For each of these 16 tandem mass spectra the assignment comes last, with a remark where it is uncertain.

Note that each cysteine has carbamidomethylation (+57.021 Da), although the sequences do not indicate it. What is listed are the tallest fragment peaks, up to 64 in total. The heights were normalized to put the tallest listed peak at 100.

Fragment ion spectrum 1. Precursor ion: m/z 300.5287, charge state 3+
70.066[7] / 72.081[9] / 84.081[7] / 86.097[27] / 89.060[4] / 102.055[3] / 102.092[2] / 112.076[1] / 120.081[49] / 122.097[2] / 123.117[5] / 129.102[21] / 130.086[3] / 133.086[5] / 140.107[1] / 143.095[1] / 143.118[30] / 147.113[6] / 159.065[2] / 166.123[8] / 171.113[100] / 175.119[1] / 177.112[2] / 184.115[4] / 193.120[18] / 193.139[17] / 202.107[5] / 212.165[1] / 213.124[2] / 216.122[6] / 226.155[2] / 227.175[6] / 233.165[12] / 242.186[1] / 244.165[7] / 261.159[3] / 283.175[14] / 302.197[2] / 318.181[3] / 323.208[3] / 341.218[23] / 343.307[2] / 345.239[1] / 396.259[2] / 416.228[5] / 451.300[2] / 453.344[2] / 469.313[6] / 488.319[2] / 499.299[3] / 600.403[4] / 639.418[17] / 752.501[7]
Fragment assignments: 147.113: y1 | 244.165: y2 | 341.218: y3 | 171.113: y3++ | 469.313: y4 | 639.418: y6 | 752.501: y7 | 261.159: b2 | 318.181: b3 | 129.102: y1-H2O | 130.086: y1-NH3 | 226.155: y2-H2O | 323.208: y3-H2O | 451.300: y4-H2O | 233.165: a2 | 242.186: int. LK | 396.259: int. GLKP | 70.066: P immonium | 84.081: K-NH3 immonium | 86.097: L/I immonium | 120.081: F immonium
First choice: FLGLKPPK
Certainty: 0.99
Formula: C45H74N10O9

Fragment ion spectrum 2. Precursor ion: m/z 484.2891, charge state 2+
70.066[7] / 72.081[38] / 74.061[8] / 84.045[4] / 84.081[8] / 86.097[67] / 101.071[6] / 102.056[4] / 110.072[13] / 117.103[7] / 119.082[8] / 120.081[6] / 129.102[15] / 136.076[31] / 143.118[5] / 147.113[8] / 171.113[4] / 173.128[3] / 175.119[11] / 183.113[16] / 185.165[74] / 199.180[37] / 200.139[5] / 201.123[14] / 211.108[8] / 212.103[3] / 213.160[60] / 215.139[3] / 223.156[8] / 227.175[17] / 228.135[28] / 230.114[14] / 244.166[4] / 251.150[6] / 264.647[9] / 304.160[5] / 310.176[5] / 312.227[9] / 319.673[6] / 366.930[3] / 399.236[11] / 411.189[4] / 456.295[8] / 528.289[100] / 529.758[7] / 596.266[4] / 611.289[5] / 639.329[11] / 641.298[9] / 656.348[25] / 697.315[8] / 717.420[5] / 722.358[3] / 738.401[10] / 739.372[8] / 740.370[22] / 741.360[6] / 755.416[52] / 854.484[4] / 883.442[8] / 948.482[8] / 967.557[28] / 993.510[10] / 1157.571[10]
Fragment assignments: 175.119: y1 | 528.289: y5 | 264.647: y5++ | 656.348: y6 | 755.416: y7 | 854.484: y8 | 213.160: b2 | 312.227: b3 | 185.165: a2 | 200.139: int. VQ-CO | 212.103: int. PN | 228.135: int. VQ | 70.066: P immonium | 72.081: V immonium | 84.045: Q-NH3 immonium | 86.097: L/I immonium | 101.071: Q immonium
First choice: LVVQPNAAR
Certainty: 0.99
Formula: C42H74N14O12

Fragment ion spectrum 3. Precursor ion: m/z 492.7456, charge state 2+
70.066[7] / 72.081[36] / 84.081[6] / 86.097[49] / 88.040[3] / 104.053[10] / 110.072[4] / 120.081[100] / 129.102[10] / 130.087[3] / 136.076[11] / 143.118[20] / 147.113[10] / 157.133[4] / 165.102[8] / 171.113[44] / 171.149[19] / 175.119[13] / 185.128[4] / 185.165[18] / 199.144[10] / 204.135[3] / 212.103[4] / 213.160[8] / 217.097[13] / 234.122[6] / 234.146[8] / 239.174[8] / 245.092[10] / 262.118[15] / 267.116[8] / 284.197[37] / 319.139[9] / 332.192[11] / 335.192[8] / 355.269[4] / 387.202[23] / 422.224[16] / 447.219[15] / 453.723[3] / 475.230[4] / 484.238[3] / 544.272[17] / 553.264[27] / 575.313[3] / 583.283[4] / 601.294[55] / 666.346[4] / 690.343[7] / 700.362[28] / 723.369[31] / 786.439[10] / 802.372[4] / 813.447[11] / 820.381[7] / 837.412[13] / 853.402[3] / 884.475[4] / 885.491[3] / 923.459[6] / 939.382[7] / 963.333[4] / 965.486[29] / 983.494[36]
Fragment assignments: 147.113: y1 | 234.146: y2 | 335.192: y3 | 422.224: y4 | 553.264: y5 | 666.346: y6 | 723.369: y7 | 837.412: y8 | 262.118: b2 | 319.139: b3 | 129.102: y1-H2O | 130.087: y1-NH3 | 245.092: b2-NH3 | 234.122: a2 | 84.081: K-NH3 immonium | 86.097: L/I immonium | 104.053: M immonium | 120.081: F immonium
First choice: FNGLMSTSK
Certainty: 0.99
Formula: C42H69N11O14S

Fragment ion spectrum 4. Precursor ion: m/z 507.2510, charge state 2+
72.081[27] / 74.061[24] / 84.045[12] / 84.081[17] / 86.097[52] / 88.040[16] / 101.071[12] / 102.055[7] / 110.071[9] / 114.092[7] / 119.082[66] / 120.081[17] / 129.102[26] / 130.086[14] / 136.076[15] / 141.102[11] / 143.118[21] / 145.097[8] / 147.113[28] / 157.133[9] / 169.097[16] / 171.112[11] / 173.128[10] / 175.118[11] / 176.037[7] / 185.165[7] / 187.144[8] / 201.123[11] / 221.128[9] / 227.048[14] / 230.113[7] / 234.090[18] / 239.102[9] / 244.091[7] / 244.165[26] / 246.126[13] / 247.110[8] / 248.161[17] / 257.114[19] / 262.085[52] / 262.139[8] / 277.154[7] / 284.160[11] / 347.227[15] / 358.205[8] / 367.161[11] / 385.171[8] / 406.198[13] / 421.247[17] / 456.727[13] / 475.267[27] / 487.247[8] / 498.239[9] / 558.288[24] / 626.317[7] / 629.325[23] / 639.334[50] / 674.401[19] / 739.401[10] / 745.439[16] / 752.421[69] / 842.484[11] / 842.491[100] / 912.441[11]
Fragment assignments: 147.113: y1 | 248.161: y2 | 347.227: y3 | 639.334: y5 | 752.421: y6 | 912.441: y7 | 456.727: y7++ | 262.085: b2 | 129.102: y1-H2O | 130.086: y1-NH3 | 74.061: a1 | 234.090: a2 | 406.198: int. LYE | 72.081: V immonium | 84.045: E-H2O immonium | 84.081: K-NH3 immonium | 86.097: L/I immonium | 102.055: E immonium | 136.076: Y immonium
First choice: TCLYEVTK
Certainty: 0.99
Formula: C44H72N10O15S

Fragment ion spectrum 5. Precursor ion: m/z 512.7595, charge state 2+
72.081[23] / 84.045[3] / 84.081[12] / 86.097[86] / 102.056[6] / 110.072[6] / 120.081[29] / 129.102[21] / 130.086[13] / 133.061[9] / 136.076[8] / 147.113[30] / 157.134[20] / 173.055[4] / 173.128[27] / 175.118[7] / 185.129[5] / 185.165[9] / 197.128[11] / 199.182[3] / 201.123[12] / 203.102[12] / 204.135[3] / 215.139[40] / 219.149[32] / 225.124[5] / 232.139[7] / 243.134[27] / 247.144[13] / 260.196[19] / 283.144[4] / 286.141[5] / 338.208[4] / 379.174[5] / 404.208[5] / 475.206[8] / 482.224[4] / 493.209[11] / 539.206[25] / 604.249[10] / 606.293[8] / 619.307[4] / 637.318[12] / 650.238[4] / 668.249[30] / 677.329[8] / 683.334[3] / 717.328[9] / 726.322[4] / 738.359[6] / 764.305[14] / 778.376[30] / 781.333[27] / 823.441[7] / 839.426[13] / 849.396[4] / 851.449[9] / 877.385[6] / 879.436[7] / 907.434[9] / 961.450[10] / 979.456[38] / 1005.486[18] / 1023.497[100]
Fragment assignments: 147.113: y1 | 204.135: y2 | 493.209: y4 | 606.293: y5 | 677.329: y6 | 778.376: y7 | 247.144: b2 | 129.102: y1-H2O | 130.086: y1-NH3 | 907.434: y8-H2O | 219.149: a2 | 72.081: V immonium | 84.045: E-H2O immonium | 84.081: K-NH3 immonium | 86.097: L/I immonium | 102.056: E immonium | 120.081: F immonium
First choice: VFTAICEGK
Certainty: 0.99
Formula: C45H73N11O14S

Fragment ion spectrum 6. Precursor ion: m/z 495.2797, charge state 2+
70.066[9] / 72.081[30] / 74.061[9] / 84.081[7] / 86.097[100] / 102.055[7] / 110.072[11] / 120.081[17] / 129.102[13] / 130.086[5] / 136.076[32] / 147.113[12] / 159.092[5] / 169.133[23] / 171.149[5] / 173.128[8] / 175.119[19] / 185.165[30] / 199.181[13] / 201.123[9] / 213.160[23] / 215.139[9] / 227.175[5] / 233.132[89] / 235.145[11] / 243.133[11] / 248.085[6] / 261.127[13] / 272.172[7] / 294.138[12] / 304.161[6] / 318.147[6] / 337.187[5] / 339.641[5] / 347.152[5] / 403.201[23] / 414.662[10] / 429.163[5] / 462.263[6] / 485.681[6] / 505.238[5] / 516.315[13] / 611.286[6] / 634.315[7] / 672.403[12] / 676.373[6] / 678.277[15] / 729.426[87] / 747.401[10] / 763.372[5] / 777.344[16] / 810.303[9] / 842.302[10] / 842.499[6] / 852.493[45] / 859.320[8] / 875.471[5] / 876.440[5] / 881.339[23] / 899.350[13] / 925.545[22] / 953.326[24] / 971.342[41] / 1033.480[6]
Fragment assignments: 175.119: y1 | 304.161: y2 | 516.315: y4 | 672.403: y6 | 729.426: y7 | 261.127: b2 | 318.147: b3 | 233.132: a2 | 72.081: V immonium | 86.097: L/I immonium | 102.055: E immonium
First choice: M(+15.99)IGGVLVER
Certainty: 0.90
Formula: C42H76N12O13S
Protein's organism: Arabidopsis thaliana

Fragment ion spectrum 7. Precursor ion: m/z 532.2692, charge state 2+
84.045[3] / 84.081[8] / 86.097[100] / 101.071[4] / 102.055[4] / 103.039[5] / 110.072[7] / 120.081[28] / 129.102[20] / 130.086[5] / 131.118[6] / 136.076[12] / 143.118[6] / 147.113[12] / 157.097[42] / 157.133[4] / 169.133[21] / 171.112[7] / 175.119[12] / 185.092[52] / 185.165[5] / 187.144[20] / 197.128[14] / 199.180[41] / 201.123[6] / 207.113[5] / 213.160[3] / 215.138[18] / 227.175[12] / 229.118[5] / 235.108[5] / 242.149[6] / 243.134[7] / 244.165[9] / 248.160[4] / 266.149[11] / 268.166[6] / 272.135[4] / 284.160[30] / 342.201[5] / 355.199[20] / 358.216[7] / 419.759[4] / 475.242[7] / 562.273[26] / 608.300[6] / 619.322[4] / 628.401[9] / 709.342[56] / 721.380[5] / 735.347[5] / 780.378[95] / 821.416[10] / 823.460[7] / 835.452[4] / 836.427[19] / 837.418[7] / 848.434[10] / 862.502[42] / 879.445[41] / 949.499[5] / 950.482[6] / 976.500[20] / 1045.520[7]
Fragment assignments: 175.119: y1 | 475.242: y3 | 562.273: y4 | 709.342: y5 | 780.378: y6 | 879.445: y7 | 976.500: y8 | 185.092: b2 | 284.160: b3 | 355.199: b4 | 272.135: y2-NH3 | 266.149: b3-H2O | 157.097: a2 | 143.118: int. VA-CO | 169.133: int. PV-CO | 171.112: int. VA | 197.128: int. PV | 207.113: int. FS-CO | 235.108: int. FS | 268.166: int. PVA | 120.081: F immonium
First choice: SPVAFSWNR
Certainty: 0.99
Formula: C49H70N14O13

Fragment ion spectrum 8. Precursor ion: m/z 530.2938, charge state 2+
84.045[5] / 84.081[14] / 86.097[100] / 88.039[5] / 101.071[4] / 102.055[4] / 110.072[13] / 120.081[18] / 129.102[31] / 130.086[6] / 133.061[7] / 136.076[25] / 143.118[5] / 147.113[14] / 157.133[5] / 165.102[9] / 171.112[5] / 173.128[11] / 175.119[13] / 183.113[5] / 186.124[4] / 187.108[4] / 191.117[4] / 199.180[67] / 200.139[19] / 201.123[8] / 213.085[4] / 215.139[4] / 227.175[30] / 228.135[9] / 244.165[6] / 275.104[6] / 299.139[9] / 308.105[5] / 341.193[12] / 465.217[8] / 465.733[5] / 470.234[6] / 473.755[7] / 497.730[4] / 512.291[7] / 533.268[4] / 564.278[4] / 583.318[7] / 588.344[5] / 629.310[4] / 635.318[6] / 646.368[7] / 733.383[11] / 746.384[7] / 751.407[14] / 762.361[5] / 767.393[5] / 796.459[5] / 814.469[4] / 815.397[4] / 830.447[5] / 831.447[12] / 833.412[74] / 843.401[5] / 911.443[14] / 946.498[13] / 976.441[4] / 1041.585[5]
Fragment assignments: 147.113: y1 | 341.193: y3 | 470.234: y4 | 583.318: y5 | 746.384: y6 | 833.412: y7 | 946.498: y8 | 473.755: y8++ | 227.175: b2 | 129.102: y1-H2O | 130.086: y1-NH3 | 186.124: y2-H2O | 187.108: y2-NH3 | 815.397: y7-H2O | 199.180: a2 | 173.128: int. LS-CO | 183.113: int. LS-H2O | 201.123: int. LS | 84.045: E-H2O immonium | 84.081: K-NH3 immonium | 86.097: L/I immonium | 102.055: E immonium | 110.072: H immonium | 136.076: Y immonium
First choice: ILSYIEHGK
Certainty: 0.99
Formula: C49H78N12O14

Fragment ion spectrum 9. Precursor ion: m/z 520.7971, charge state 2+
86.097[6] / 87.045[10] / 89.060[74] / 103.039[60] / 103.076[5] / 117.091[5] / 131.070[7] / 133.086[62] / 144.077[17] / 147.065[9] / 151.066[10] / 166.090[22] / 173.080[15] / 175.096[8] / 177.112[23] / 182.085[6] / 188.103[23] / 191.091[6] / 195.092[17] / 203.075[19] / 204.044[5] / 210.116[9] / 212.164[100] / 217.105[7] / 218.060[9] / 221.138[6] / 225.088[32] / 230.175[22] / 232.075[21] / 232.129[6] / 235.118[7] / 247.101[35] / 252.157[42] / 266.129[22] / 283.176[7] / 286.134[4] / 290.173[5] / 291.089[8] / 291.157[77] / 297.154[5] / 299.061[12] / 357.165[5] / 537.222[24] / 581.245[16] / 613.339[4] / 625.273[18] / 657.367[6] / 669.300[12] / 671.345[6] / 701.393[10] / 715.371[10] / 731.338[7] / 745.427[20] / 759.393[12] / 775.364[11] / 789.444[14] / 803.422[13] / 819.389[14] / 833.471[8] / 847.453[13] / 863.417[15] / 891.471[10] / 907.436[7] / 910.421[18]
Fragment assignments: no ion series assigned
First choice: no reliable match

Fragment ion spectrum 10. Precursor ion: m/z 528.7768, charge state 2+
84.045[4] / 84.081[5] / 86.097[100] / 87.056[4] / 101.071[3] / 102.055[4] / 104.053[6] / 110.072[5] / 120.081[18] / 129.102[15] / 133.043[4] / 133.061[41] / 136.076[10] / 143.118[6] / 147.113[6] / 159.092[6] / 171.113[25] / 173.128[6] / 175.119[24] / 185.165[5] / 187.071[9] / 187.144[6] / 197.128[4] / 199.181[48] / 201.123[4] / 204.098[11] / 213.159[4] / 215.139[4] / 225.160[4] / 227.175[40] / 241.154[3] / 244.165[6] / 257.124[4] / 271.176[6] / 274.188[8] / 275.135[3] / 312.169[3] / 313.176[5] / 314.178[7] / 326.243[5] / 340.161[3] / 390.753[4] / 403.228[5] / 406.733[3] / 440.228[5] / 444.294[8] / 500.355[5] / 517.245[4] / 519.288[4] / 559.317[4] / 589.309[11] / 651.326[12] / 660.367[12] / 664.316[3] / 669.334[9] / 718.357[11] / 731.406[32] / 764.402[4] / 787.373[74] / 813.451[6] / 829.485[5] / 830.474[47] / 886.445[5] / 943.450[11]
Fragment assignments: no ion series assigned
First choice: none found

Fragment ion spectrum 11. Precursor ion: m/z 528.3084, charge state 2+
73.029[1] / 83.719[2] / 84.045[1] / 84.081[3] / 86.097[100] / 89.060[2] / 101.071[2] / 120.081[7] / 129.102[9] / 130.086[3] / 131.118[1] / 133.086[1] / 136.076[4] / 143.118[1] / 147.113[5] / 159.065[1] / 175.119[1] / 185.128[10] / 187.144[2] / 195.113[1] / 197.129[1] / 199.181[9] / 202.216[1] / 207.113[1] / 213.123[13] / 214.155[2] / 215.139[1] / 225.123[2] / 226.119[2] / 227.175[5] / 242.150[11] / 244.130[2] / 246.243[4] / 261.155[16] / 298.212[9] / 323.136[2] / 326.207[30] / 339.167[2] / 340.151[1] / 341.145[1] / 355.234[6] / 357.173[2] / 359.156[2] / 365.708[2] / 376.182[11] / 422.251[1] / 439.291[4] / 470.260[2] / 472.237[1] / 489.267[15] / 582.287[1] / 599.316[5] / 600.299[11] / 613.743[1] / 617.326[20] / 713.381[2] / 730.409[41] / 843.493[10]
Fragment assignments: 147.113: y1 | 261.155: y2 | 617.326: y5 | 730.409: y6 | 365.708: y6++ | 843.493: y7 | 422.251: y7++ | 213.123: b2 | 326.207: b3 | 439.291: b4 | 129.102: y1-H2O | 130.086: y1-NH3 | 244.130: y2-NH3 | 599.316: y5-H2O | 600.299: y5-NH3 | 713.381: y6-NH3 | 195.113: b2-H2O | 185.128: a2 | 298.212: a3 | 199.181: int. LI-CO | 227.175: int. LI | 470.260: int. ILEN | 84.045: E-H2O immonium | 84.081: K-NH3 immonium | 86.097: L/I immonium
First choice: (+42.01)-VALILENNK
Certainty: 0.45
Other contenders: (+42.01)-VLAILENNK (prob. 0.05)
Two adjacent residues could be the other way round.

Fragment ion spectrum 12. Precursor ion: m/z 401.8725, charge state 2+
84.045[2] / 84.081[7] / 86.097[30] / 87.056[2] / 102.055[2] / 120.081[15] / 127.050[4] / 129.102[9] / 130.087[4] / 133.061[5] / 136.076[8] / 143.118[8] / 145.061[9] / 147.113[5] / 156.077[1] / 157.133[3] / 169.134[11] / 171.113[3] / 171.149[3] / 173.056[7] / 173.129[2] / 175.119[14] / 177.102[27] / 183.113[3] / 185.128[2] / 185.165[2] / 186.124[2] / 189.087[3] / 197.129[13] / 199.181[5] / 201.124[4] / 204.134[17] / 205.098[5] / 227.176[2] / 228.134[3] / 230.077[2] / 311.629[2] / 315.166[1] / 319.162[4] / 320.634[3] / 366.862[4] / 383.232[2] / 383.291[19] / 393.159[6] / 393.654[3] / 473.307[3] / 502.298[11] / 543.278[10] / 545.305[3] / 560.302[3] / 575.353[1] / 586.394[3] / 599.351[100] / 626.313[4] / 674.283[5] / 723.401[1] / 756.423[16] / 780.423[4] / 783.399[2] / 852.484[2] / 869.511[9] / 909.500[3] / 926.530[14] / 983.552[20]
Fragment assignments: no ion series assigned
First choice: no peptide assigned

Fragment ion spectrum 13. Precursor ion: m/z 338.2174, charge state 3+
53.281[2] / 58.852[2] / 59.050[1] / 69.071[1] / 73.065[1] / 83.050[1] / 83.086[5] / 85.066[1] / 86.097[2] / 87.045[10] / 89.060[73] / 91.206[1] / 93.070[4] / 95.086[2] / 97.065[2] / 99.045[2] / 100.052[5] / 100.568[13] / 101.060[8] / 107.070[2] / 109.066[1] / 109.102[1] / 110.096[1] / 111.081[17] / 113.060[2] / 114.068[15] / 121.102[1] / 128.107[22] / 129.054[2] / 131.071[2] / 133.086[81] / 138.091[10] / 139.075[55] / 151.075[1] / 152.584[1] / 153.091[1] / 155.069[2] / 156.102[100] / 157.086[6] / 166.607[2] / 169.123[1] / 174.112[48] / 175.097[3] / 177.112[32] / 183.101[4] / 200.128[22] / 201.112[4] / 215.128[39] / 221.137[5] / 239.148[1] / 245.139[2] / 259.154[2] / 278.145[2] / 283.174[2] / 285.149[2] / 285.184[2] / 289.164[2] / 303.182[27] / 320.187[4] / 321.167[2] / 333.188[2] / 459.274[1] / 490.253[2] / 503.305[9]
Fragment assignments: no ion series assigned
First choice: unidentified

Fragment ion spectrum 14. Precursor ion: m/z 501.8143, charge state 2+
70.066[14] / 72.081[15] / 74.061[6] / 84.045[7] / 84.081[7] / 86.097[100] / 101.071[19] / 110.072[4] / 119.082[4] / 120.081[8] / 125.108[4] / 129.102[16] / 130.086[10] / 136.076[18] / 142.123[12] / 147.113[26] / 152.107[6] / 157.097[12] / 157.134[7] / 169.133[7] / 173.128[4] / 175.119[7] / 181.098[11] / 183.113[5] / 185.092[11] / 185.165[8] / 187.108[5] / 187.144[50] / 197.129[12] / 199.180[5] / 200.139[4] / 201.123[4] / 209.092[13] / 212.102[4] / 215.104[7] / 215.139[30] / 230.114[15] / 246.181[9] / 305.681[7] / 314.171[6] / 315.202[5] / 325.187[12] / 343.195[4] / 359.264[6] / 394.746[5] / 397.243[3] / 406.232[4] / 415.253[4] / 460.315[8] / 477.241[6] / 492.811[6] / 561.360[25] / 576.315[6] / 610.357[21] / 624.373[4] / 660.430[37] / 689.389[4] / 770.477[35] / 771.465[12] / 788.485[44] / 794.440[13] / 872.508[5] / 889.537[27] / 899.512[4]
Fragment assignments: no ion series assigned
First choice: none found

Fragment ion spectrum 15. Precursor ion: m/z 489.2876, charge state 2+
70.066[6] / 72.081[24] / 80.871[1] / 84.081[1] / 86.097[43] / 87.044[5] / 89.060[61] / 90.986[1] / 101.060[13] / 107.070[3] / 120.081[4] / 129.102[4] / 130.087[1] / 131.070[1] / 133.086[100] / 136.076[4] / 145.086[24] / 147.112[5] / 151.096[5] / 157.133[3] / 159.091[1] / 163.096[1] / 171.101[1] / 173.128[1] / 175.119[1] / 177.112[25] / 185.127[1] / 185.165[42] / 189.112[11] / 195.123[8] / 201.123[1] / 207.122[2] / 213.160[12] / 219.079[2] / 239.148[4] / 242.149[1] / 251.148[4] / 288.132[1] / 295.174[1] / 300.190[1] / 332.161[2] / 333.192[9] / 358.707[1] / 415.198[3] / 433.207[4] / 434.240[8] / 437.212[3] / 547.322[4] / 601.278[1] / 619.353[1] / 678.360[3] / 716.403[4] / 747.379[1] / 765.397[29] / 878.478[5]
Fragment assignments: no ion series assigned
First choice: unassigned

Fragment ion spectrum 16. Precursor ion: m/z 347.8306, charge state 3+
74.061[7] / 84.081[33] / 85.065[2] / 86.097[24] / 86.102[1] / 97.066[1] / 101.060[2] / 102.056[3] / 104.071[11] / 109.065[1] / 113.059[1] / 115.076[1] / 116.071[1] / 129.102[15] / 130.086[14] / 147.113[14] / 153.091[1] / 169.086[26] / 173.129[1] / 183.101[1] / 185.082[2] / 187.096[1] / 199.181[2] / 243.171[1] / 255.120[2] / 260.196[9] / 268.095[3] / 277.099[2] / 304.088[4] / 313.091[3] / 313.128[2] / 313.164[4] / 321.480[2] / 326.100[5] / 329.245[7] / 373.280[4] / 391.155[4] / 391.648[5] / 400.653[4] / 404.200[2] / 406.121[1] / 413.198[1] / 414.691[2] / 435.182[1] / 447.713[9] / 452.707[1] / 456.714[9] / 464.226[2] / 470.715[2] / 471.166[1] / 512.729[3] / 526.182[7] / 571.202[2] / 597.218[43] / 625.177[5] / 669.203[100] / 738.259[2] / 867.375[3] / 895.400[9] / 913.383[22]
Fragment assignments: no ion series assigned
First choice: not identified

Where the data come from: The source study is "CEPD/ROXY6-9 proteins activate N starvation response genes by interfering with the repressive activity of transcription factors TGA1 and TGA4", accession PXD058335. The biological material was derived from Arabidopsis thaliana. enzyme=trypsin. Measurements were performed with Q Exactive HF as the instrument. Peaks come from MaxQuant's processed lists, in which most multiply charged fragments are given as 1+.